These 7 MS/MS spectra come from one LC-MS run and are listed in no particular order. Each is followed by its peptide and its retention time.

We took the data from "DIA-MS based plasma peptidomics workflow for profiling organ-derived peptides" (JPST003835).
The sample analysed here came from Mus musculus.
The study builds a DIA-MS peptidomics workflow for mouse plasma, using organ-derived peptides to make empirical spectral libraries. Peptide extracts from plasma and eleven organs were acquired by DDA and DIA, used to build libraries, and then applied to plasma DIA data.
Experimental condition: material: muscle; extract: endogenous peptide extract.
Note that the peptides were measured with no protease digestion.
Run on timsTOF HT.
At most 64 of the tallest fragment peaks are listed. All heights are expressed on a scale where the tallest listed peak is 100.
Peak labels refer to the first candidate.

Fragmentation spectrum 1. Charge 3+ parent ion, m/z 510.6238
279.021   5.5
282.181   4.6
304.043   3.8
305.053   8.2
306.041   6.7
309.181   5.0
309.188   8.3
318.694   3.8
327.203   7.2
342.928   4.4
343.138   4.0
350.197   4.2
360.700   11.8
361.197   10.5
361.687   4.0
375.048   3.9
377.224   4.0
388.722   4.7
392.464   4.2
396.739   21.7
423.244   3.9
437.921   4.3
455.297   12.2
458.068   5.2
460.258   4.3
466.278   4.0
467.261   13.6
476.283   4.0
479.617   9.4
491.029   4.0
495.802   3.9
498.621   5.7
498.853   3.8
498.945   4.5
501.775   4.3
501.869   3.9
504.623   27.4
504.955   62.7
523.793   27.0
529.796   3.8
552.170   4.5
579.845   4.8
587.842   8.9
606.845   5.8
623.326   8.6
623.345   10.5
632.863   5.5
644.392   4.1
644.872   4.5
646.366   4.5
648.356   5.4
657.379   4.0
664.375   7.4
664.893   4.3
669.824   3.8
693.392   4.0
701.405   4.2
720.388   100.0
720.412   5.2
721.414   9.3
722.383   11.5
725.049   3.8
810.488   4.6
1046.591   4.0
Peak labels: 720.388 y(6)+ | 504.955 prec-NH3+++ | 504.623 prec-H2O+++ | 523.793 y(9)++ | 396.739 b(7)-H2O++ | 467.261 b(4)-NH3+ | 455.297 internal KPTK | 360.700 y(6)++ | 587.842 y(10)++ | 623.326 y(5)+ | 664.375 b(6)-H2O+ | 327.203 internal KPT | 810.488 b(7)+ | 701.405 y(12)++ | 644.392 y(11)++ | 466.278 b(4)-H2O+ | 1046.591 y(9)+
Likeliest peptide: QNLKPTKPMRFLG (prob. 0.99)
Eluted at 18.3 min

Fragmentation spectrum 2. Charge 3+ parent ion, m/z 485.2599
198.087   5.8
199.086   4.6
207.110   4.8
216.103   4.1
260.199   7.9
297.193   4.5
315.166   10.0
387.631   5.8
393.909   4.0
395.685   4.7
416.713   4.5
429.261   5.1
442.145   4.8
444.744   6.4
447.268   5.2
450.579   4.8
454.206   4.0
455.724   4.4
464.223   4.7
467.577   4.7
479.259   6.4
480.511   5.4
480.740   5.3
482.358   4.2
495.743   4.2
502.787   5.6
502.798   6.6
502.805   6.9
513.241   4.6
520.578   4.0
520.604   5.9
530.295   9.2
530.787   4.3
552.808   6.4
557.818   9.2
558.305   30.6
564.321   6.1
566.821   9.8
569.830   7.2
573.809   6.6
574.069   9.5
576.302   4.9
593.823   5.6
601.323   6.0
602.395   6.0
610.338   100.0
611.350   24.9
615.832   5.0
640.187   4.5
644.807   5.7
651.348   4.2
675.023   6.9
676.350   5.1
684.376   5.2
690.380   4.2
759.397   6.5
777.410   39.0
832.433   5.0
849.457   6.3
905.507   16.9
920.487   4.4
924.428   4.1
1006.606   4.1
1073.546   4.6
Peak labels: 610.338 y(11)++ | 777.410 y(7)+ | 558.305 y(10)-NH3++ | 905.507 y(8)+ | 315.166 internal SQV | 566.821 y(10)++ | 557.818 y(10)-H2O++ | 260.199 y(2)+ | 759.397 y(7)-H2O+ | 479.259 prec-H2O+++ | 444.744 y(8)-NH3++ | 601.323 y(11)-H2O++ | 502.787 y(9)++ | 207.110 a(2)+ | 690.380 y(6)+
Likeliest peptide: SFSQVKSQSSQLK (prob. 0.99)
Eluted at 9.0 min

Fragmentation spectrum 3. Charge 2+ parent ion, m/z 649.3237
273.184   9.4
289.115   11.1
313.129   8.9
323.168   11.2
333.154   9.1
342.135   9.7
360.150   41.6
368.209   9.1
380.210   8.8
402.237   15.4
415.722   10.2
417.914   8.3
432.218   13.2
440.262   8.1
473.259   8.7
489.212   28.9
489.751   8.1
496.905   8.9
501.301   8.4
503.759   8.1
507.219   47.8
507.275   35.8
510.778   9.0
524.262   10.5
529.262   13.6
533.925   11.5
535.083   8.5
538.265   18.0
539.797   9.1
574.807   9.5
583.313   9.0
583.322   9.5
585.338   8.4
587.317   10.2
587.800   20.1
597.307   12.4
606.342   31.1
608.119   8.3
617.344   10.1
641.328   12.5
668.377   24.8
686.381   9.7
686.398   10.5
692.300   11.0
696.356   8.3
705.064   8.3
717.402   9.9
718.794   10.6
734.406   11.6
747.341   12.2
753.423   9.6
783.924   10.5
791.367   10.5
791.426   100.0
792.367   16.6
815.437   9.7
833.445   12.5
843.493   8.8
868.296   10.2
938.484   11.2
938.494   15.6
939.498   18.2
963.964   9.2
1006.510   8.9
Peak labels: 791.426 y(8)+ | 507.219 b(6)+ | 360.150 b(5)+ | 507.275 y(5)+ | 606.342 y(6)+ | 489.212 b(6)-H2O+ | 587.800 b(13)-H2O++ | 939.498 y(9)+ 13C | 538.265 b(12)-H2O++ | 938.494 y(9)+ | 402.237 internal VKSS | 734.406 y(7)+ | 289.115 b(4)+ | 692.300 b(8)+ | 791.367 b(9)+ | 342.135 b(5)-H2O+ | 333.154 internal FGQ | 1006.510 b(11)+ | 503.759 b(11)++
Likeliest peptide: SGGSAFGQVKSSVS (prob. 0.99)
Eluted at 14.5 min

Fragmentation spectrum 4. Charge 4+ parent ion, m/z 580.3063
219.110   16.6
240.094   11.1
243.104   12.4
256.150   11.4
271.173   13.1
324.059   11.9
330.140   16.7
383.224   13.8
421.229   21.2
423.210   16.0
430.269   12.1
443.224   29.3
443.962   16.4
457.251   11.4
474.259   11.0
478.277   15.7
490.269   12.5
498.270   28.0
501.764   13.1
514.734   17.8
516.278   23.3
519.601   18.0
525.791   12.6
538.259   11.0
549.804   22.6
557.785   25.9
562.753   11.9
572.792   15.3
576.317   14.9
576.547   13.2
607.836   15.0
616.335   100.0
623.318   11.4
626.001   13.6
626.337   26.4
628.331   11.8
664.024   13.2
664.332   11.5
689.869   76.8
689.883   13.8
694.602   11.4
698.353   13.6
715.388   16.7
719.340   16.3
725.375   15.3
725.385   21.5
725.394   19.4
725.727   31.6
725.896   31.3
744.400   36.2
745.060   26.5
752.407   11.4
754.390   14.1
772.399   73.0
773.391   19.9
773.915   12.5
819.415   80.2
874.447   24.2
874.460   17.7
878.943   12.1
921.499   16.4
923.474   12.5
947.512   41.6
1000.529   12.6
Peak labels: 616.335 y(11)++ | 819.415 y(7)+ | 689.869 y(12)++ | 772.399 b(9)+ | 947.512 y(8)+ | 744.400 y(22)+++ | 725.727 y(21)+++ 13C | 443.224 b(5)+ | 626.337 y(18)+++ 13C | 874.447 y(17)++ | 516.278 y(14)+++ | 725.385 y(13)++ | 725.394 y(21)+++ | 330.140 b(4)+ | 715.388 b(8)+ | 572.792 b(13)++ | 754.390 b(9)-H2O+ | 626.001 y(18)+++ | 698.353 b(8)-NH3+ | 773.915 y(14)++ | 923.474 b(11)-NH3+ | 474.259 y(8)++
Likeliest peptide: SGGQLKSGGPAFGQVKSQESQIK (prob. 0.99)
Eluted at 14.7 min

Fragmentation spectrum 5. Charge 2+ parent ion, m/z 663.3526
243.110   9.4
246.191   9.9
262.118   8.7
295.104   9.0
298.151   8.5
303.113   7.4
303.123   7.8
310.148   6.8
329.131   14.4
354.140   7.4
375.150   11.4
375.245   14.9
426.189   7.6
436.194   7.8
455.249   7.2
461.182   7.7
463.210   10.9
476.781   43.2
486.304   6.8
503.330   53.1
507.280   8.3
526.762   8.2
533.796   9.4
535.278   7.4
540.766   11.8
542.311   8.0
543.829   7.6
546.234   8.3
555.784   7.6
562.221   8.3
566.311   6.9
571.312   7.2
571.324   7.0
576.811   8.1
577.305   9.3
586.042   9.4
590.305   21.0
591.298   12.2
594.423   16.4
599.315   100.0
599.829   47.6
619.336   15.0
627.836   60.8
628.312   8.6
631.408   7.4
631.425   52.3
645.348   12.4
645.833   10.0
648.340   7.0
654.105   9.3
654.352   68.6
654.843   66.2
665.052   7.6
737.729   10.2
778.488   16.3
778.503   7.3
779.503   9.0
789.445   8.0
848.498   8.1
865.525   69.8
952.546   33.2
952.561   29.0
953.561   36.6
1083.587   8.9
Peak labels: 599.315 y(11)++ | 865.525 y(7)+ | 654.352 prec-H2O++ | 654.843 prec-NH3++ | 627.836 y(12)++ | 503.330 y(4)+ | 631.425 y(5)+ | 476.781 y(8)++ | 952.561 y(8)+ | 590.305 b(12)++ | 778.488 y(6)+ | 540.766 b(11)++ | 243.110 b(4)+ | 533.796 y(9)-NH3++ | 1083.587 y(9)+ | 848.498 y(7)-NH3+ | 542.311 y(9)++ | 461.182 b(6)+ | 303.113 internal GGGM | 486.304 y(4)-NH3+
Likeliest peptide: AGGGMSSFKTRVK (prob. 0.99)
Eluted at 8.4 min

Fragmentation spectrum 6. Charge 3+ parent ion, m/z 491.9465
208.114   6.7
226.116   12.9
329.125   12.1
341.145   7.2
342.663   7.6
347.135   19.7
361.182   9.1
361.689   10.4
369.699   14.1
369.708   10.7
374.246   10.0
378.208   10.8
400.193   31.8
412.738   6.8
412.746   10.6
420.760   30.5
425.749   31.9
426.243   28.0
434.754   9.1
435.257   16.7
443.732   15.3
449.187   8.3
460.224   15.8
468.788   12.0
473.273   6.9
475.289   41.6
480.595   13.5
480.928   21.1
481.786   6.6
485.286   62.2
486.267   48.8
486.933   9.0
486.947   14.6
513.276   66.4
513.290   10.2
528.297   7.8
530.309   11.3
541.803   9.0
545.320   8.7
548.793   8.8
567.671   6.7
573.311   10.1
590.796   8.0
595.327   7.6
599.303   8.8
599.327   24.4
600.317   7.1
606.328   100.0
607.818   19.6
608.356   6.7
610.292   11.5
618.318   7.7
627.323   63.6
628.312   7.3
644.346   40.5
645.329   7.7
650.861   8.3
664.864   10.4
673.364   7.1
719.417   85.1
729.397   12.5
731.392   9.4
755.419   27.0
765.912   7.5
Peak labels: 606.328 y(5)+ | 719.417 y(6)+ | 513.276 b(4)+ | 627.323 b(5)+ | 485.286 a(4)+ | 486.267 prec-NH3+++ | 475.289 y(4)+ | 425.749 b(7)-H2O++ | 400.193 b(3)+ | 426.243 b(7)-NH3++ | 755.419 b(6)+ | 599.327 a(5)+ | 607.818 b(10)++ | 460.224 internal LMTN | 369.699 b(6)-NH3++ | 610.292 b(5)-NH3+ | 378.208 b(6)++ | 374.246 y(3)+ | 434.754 b(7)++ | 541.803 b(9)-H2O++ | 599.303 b(10)-NH3++ | 650.861 y(11)-NH3++
Likeliest peptide: RENLNKLMTNLK (prob. 0.99)
Eluted at 17.6 min

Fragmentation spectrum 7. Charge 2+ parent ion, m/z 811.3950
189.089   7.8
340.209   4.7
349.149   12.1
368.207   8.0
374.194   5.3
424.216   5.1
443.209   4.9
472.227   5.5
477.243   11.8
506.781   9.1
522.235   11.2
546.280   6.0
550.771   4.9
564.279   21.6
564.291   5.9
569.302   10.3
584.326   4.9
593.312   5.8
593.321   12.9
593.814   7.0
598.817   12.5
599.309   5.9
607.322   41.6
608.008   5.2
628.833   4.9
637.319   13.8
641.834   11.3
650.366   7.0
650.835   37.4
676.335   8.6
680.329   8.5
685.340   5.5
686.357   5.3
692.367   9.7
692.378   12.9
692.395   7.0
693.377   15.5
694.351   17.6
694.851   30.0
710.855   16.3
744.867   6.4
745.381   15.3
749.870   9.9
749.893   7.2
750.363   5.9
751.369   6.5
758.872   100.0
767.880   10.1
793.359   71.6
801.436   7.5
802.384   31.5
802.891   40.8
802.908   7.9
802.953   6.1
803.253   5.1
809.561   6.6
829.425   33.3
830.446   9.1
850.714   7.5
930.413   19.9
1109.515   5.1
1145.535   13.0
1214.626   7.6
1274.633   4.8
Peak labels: 758.872 b(14)++ | 793.359 y(8)+ | 607.322 b(11)++ | 802.891 prec-NH3++ | 650.835 b(12)++ | 829.425 b(7)+ | 802.384 prec-H2O++ | 564.279 b(5)+ | 930.413 y(9)+ | 694.351 b(13)++ | 710.855 y(13)++ | 637.319 y(12)++ | 1145.535 y(11)+ | 598.817 b(11)-NH3++ | 349.149 b(3)+ | 477.243 b(4)+ | 641.834 b(12)-H2O++ | 522.235 y(5)+ | 767.880 y(14)++ | 749.870 b(14)-H2O++ | 692.367 b(6)+ | 801.436 a(7)+ | 750.363 b(14)-NH3++ | 685.340 b(13)-H2O++ | 550.771 b(10)++
Likeliest peptide: SNFKSKHPSSISSES (prob. 0.99)
Eluted at 5.9 min